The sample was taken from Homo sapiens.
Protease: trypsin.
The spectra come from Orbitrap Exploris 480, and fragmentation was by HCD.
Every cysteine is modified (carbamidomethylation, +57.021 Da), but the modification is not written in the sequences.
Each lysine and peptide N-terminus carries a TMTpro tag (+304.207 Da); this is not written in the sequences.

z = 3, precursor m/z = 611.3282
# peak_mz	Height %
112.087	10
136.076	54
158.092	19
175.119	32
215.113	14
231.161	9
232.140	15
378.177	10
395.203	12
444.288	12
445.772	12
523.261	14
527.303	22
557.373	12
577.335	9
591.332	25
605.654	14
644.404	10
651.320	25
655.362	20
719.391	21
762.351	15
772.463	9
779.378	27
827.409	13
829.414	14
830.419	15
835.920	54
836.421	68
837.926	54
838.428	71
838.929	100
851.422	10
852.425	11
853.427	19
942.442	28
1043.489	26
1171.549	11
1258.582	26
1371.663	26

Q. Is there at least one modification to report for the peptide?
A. The answer is no.

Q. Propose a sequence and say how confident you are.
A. RISQTYQQQYGR - 99%

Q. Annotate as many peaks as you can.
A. Imm-R-NH3 112.087, Imm-Y 136.076, y1-NH3 158.092, y1 175.119, y2-NH3 215.113, b1++ 231.161, y2 232.140, y3-NH3 378.177, y3 395.203, b5++ 445.772, y4 523.261, b6++ 527.303, b2-NH3 557.373, b7++ 591.332, parent-NH3+++ 605.654, b3-NH3 644.404, y5 651.320, b8++ 655.362, b9++ 719.391, y6-NH3 762.351, b4-NH3 772.463, y6 779.378, y7 942.442, y8 1043.489, y9 1171.549, y10 1258.582, y11 1371.663

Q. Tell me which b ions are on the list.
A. b1, b5, b6, b7, b8 and b9.

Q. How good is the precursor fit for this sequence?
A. Calculated m/z: 611.3293; error: -1.8 ppm.